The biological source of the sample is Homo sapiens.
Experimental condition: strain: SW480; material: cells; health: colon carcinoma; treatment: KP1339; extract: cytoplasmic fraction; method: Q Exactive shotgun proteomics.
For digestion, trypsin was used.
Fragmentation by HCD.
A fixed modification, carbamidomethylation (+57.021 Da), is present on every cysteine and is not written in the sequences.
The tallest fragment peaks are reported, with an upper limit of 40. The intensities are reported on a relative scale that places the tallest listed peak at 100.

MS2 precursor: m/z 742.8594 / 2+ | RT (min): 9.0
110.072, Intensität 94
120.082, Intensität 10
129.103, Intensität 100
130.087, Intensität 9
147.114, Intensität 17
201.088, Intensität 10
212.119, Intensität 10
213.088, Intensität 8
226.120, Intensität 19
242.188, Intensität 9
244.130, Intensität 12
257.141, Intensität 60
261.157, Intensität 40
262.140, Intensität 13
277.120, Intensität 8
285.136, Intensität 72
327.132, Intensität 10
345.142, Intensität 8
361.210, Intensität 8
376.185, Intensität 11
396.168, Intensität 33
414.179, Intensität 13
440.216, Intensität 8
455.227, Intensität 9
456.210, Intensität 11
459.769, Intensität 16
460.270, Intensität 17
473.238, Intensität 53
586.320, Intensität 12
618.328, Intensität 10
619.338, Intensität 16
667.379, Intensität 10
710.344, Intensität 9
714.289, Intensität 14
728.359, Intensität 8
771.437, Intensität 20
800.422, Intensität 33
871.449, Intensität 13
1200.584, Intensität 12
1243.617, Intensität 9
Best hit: HFEANN(deam)GKLPDNK, confident
Formula: C64H97N19O22; Calculated mass: 1483.7056 Da; Mass error: -0.9 ppm; Bond coverage: 8 of 12; Organism: Homo sapiens; Measured neutral mass: 1483.704 Da; Residues whose order the peaks leave open: H1-F2, A4-N6, G7-K8
Peak identities:
- 147.114: y1 +K
- 261.157: y2 +N
- 376.185: y3 +D
- 473.238: y4 +P
- 586.320: y5 +L
- 771.437: y7 +GK
- 1200.584: y11
- 285.136: b2 +HF
- 414.179: b3 +E
- 714.289: b6 +ANN(deam)
- 129.103: y1-18
- 130.087: y1-17
- 244.130: y2-17
- 455.227: y4-18
- 456.210: y4-17
- 396.168: b3-18
- 257.141: a2
- 201.088: internal-EA
- 213.088: internal-PD
- 242.188: internal-KL
- 277.120: internal-FE
- 327.132: internal-PDN
- 440.216: internal-LPDN
- 110.072: imm(H)
- 120.082: imm(F)